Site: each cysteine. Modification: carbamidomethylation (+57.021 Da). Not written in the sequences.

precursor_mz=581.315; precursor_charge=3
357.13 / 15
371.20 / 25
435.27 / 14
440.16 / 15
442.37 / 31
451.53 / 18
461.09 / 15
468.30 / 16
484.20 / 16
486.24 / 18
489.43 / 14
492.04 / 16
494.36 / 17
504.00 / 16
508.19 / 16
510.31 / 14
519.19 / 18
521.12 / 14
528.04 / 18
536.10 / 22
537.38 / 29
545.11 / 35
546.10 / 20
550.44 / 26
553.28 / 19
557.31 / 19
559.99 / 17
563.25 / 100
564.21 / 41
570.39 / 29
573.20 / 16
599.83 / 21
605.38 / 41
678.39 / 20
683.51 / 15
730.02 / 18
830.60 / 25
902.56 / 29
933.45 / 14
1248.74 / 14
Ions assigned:
- y3, 371.20
- y4, 442.37
- b5, 494.36
- b10-H2O²⁺, 504.00
- y10²⁺, 545.11
- y5, 605.38
- y13²⁺, 730.02
- y8, 902.56
- y11, 1248.74
Putative peptide: AVIPLCDAPSIYAVPR, probable, 90%
Elemental formula: C79H128N20O22S
Calculated monoisotopic mass: 1740.9233 Da
Explained intensity: 25%
Observed mass: 1740.923 Da
Residues whose order the peaks leave open: A1-I3, P4-L5, D7-A8, P9-I11, V14-R16

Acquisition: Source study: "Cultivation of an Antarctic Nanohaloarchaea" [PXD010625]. Recorded for this sample: run type: fraction series; organism: Candidatus Nanohaloarchaeum antarcticus with Halorubrum lacusprofundi (enrichment co-culture); material: cells (whole cell protein extract); extract: SDS-PAGE gel slice, in-gel trypsin digest; fraction: gel slice 175-315 kDa. Enzyme used for proteolysis: trypsin. Note that the instrument was Orbitrap Fusion Lumos. Fragment masses are of low resolution, good to about 0.5 m/z.